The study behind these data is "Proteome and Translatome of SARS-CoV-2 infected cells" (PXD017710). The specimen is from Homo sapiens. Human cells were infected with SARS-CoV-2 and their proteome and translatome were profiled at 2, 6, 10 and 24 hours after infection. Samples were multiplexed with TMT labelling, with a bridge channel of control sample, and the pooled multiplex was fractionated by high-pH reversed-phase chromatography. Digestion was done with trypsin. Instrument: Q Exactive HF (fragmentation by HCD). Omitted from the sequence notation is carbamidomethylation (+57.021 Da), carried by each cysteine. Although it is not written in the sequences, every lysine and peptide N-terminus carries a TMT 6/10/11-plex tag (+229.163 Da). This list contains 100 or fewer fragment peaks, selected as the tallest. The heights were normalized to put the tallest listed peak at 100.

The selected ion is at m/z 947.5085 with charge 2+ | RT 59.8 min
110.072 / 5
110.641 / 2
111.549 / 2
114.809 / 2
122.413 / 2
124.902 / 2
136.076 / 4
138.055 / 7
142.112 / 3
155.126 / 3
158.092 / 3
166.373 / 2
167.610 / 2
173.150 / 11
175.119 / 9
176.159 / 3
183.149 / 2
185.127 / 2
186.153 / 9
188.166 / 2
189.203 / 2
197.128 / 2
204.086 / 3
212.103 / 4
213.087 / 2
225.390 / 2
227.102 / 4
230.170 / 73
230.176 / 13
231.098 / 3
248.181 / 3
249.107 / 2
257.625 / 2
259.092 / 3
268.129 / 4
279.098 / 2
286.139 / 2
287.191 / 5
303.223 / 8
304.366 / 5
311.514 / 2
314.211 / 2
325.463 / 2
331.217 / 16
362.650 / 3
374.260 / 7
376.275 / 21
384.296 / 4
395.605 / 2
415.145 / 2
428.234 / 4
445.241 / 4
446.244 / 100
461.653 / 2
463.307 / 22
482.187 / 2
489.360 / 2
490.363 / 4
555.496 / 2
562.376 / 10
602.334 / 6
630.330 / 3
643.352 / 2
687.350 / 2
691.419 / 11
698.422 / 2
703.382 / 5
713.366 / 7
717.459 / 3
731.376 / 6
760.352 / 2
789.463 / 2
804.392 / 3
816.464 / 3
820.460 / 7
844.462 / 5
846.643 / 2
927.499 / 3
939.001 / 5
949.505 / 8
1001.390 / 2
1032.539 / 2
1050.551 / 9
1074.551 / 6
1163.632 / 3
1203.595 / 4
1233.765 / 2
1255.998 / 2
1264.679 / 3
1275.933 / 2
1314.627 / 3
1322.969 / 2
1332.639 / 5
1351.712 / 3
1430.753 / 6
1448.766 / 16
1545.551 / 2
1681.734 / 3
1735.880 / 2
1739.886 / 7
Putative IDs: {"TDPSTLTEEEVSK": "99%"}
Modified residues: only the fixed ones
Calculated mass: 1892.9984 Da
Share of listed intensity explained: 64%
Cleavages seen: 12 of 12
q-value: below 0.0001
Species: Homo sapiens
Measured neutral mass: 1893.002 Da
Peaks accounted for: internal DP at 213.087, whole tag at 230.170, internal TE at 231.098, internal EE at 259.092, internal PST-H2O at 268.129, internal PST at 286.139, a1 at 303.223, b1 at 331.217, y1 at 376.275, b2-H2O at 428.234, b2 at 446.244, y2 at 463.307, y3 at 562.376, a4 at 602.334, b4 at 630.330, y4 at 691.419, a5 at 703.382, b5-H2O at 713.366, b5 at 731.376, a6 at 816.464, y5 at 820.460, b6 at 844.462, b7-H2O at 927.499, y6 at 949.505, y7-H2O at 1032.539, y7 at 1050.551, b8 at 1074.551, y8 at 1163.632, b9 at 1203.595, y9 at 1264.679, b10-H2O at 1314.627, b10 at 1332.639, y10 at 1351.712, y11-H2O at 1430.753, y11 at 1448.766